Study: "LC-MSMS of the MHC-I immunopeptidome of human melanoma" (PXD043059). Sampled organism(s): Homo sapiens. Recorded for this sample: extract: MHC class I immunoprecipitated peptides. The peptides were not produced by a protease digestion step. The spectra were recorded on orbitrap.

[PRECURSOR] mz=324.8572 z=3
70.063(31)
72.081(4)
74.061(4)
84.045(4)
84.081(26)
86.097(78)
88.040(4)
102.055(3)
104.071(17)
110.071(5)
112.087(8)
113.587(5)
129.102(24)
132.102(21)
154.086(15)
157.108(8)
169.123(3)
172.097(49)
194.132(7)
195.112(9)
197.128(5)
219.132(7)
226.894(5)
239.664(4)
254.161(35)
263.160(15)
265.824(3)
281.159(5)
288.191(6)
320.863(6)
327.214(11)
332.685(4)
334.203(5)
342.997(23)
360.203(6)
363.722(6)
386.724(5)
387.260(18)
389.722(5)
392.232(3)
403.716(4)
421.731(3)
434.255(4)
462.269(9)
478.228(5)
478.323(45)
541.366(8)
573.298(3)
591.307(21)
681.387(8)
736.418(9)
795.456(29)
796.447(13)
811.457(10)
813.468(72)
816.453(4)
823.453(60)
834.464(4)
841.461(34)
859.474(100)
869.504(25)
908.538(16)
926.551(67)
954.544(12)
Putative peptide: RPKERSSL
Reliability: confident
Could also be: n/a
Modifications: none
Formula: C40H73N15O13
Cleavages seen: 7 of 7
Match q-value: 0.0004
Organism: Homo sapiens
Precursor neutral mass: 971.550 Da
Ions assigned:
P immonium	70.063
E-H2O immonium	84.045
K-NH3 immonium	84.081
L/I immonium	86.097
E immonium	102.055
R-NH3 immonium	112.087
y_1	132.102
y_2	219.132
b_2	254.161
b_5++	334.203
y_6++	360.203
y_4	462.269
y_5-H2O	573.298
y_5	591.307
b_6-H2O	736.418
a_7	813.468
y_7	816.453
b_7-H2O	823.453
b_7	841.461